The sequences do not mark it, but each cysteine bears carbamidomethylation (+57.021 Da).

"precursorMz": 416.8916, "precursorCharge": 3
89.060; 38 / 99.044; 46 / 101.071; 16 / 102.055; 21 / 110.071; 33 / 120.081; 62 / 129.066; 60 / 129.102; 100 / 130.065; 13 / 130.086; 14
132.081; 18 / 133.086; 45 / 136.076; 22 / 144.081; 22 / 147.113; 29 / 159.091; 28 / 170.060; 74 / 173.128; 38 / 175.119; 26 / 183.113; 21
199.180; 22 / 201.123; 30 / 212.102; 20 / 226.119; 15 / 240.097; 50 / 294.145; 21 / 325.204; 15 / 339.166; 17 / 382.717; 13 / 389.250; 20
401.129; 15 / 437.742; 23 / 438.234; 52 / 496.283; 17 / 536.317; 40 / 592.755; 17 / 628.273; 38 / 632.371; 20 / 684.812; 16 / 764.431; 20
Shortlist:
#1 EQVQDLFNKK | 99%
Elemental formula: C55H89N15O18 | Calculated mass: 1247.6510 Da | Backbone bonds with an ion: 6 of 9 | Protein: General transcription factor II-I repeat domain-containing protein 1 (GTF2IRD1, Q9UHL9) | Residues: 707-716 | Taxon: Homo sapiens | Precursor neutral mass: 1247.653 Da | Order not shown by the fragments: E1-Q2, V3-Q4, N8-K9
Fragment ions: y1 = 147.113; y3 = 389.250; y4 = 536.317; y5^2+ = 325.204; y6 = 764.431; y6^2+ = 382.717; y8^2+ = 496.283; y1-H2O = 129.102; y1-NH3 = 130.086; y5-NH3 = 632.371; y7-H2O^2+ = 437.742; y7-NH3^2+ = 438.234; b2-H2O = 240.097; b3-H2O = 339.166; a1 = 102.055; imm Q = 101.071; imm F = 120.081

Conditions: Taxon: Homo sapiens. Sample conditions: strain: SNU175. Proteins were subjected to digestion with trypsin. How were the ions fragmented? By HCD.